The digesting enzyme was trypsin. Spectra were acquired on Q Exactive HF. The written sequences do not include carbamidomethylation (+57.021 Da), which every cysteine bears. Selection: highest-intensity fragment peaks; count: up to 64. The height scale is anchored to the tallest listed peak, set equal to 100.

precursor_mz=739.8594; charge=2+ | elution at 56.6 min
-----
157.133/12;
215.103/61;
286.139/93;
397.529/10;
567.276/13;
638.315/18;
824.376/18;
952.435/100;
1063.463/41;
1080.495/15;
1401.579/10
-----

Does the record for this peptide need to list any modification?
No modifications to list.

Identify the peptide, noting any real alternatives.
{"VDALQGAADAYQEK": "high, 99%"}

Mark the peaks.
b2+ at 215.103, b3+ at 286.139, y4+ at 567.276, y5+ at 638.315, y7+ at 824.376, y9+ at 952.435, y10-NH3+ at 1063.463, y10+ at 1080.495

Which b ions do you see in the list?
b2 and b3.